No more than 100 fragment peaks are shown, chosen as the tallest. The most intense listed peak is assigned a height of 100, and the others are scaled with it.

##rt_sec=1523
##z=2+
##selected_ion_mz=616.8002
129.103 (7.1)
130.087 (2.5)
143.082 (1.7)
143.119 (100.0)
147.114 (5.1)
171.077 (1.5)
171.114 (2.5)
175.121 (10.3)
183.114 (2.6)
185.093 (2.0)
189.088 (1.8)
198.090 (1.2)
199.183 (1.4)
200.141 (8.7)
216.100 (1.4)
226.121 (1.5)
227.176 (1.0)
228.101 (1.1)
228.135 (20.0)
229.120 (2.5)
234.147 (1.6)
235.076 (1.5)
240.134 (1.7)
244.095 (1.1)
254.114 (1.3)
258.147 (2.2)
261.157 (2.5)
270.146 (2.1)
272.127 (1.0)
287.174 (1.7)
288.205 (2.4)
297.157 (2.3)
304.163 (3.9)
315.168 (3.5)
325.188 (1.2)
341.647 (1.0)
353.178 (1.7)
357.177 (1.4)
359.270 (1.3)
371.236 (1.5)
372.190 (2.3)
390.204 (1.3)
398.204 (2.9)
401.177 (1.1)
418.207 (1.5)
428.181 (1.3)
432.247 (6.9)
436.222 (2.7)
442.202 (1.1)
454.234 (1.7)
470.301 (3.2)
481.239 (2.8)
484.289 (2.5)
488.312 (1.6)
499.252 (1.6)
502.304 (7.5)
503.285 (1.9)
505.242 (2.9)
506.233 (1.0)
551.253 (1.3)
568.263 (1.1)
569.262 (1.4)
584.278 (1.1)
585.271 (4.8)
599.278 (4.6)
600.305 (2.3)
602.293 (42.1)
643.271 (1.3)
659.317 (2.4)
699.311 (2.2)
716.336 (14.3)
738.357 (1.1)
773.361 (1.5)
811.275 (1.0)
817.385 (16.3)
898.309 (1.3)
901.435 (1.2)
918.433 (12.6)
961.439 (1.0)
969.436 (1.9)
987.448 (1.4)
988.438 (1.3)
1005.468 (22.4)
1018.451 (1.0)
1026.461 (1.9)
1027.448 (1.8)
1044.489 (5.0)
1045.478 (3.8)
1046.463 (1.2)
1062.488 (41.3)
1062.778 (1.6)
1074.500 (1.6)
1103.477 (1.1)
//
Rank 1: (cam)-LGSTTNPSNER, 80%; alternatively anything else, 20%
Fragment assignments: 143.119 = a1+, 171.077 = internal ST-H2O, 171.114 = b1+, 175.121 = y1+, 185.093 = internal PS, 189.088 = internal ST, 198.090 = internal TN-H2O, 200.141 = a2+, 216.100 = internal TN, 228.135 = b2+, 244.095 = internal NE, 287.174 = a3+, 297.157 = b3-H2O+, 304.163 = y2+, 315.168 = b3+, 398.204 = b4-H2O+, 401.177 = y3-NH3+, 418.207 = y3+, 428.181 = internal PSNE, 499.252 = b5-H2O+, 505.242 = y4+, 584.278 = y5-H2O+, 585.271 = y5-NH3+, 602.293 = y5+, 699.311 = y6-NH3+, 716.336 = y6+, 817.385 = y7+, 918.433 = y8+, 987.448 = y9-H2O+, 988.438 = y9-NH3+, 1005.468 = y9+, 1062.488 = y10+

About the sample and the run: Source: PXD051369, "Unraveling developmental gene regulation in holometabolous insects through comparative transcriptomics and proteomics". Organism: Bombyx mori. Conditions of this sample: material: whole animal; time: egg, freshly laid (white); stage: egg. Proteolysis was carried out with trypsin. Acquisition details: instrument Orbitrap Exploris 480, fragmentation HCD.